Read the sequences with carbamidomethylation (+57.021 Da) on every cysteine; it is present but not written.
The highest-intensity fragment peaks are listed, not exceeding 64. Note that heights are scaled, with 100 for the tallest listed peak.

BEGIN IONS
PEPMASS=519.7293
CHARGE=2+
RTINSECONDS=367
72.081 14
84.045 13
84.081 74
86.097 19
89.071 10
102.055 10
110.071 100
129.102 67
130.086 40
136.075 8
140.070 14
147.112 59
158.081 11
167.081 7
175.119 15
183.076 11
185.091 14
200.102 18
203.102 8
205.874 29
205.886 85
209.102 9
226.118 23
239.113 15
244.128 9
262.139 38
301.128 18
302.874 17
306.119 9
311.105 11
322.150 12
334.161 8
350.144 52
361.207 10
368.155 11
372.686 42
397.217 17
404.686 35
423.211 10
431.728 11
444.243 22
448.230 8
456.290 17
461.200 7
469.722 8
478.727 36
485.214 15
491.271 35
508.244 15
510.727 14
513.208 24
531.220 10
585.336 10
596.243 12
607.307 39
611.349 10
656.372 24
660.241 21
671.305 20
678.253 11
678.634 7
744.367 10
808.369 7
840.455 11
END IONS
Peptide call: ETHYM(ox)VDK (99%)
PTMs: oxidation on M5 | Precursor error: -4.6 ppm | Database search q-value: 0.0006 | Source protein: Titin (Ttn, A2ASS6) | Position in protein: 19946-19953
Assignments: {"147.112": "y1", "262.139": "y2", "361.207": "y3", "508.244": "y4", "671.305": "y5", "808.369": "y6", "404.686": "y6(2+)", "368.155": "b3", "531.220": "b4", "678.253": "b5", "129.102": "y1-H2O", "130.086": "y1-NH3", "244.128": "y2-H2O", "444.243": "y4-CH4SO", "607.307": "y5-CH4SO", "744.367": "y6-CH4SO", "372.686": "y6-CH4SO(2+)", "350.144": "b3-H2O", "513.208": "b4-H2O", "660.241": "b5-H2O", "102.055": "a1", "203.102": "a2", "510.727": "precursor-H2O(2+)", "72.081": "immonium V", "84.045": "immonium E-H2O", "84.081": "immonium K-NH3", "110.071": "immonium H", "136.075": "immonium Y"}

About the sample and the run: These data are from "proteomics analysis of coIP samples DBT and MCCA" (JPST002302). In terms of species, the sample is from Mus musculus. Co-immunoprecipitation proteomics from mouse hearts to examine interaction partners of BCKDH complex component DBT and of MCCA in wild type versus mitolnc-deficient mice. Specific antibody pull-downs are compared with IgG control pull-downs, with three biological replicates per group, each analysed as several runs. Experimental condition: genotype: wild type; treatment: anti-MCCA antibody pull-down. Digestion: trypsin. Setup: Q Exactive, HCD.